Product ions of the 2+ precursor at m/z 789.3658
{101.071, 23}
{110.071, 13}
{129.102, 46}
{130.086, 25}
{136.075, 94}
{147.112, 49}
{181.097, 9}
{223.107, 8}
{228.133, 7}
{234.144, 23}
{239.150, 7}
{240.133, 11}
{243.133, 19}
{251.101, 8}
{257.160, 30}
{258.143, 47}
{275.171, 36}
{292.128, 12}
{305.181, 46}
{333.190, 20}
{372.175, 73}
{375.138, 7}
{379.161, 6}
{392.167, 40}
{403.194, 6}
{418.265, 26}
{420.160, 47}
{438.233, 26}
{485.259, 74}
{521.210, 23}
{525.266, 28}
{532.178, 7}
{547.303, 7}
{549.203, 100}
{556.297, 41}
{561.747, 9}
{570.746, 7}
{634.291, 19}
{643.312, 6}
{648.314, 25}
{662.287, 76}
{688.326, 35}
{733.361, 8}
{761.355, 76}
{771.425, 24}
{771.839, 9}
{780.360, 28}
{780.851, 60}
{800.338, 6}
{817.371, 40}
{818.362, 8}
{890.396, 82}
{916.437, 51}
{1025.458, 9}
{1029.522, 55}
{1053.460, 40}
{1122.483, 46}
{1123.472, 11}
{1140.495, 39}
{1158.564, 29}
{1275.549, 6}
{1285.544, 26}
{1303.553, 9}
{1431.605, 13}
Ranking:
* [Gln->pyro-Glu]-QGNHEIVEYSYQK	99%
Theoretical neutral mass: 1576.7158 Da
Precursor error: +0.8 ppm
Matched intensity: 82%
Order taken from the database: Q1-N3
Matched peaks:
imm(Q)	101.07
imm(H)	110.07
y1-H2O	129.10
y1-NH3	130.09
imm(Y)	136.08
y1	147.11
YS-CO internal	223.11
EI internal	243.13
YS internal	251.10
y2-H2O	257.16
y2-NH3	258.14
y2	275.17
YQ internal	292.13
b7-H2O 2+	372.18
SYQ internal	379.16
a4	392.17
b4	420.16
y3	438.23
a5	521.21
y4	525.27
b5-NH3	532.18
b5	549.20
b10-H2O 2+	561.75
b10 2+	570.75
a6	634.29
y10 2+	648.31
b6	662.29
y5	688.33
a7	733.36
b7	761.36
precursor-H2O 2+	780.36
precursor-NH3 2+	780.85
y6-NH3	800.34
y6	817.37
b8	890.40
y7	916.44
a9	1025.46
y8	1029.52
b9	1053.46
b10-H2O	1122.48
b10-NH3	1123.47
b10	1140.50
y9	1158.56
b11-H2O	1285.54
b11	1303.55
b12	1431.61

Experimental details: The sample was taken from Marchantia polymorpha. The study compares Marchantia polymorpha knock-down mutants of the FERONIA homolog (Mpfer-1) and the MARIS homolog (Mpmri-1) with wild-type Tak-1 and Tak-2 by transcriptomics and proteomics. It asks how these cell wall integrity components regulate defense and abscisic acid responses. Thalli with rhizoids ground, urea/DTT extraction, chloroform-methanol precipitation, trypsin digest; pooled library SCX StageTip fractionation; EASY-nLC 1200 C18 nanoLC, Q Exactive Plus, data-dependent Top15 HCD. Recorded for this sample: run type: fraction series; material: thallus with rhizoids; pooled conditions: Tak-1, Tak-2, Mpfer-1, Mpmri-1; extract: strong cation exchange fractionation; fraction: SCX fraction 5. Enzyme: trypsin. Data were collected with HCD fragmentation on Q Exactive Plus.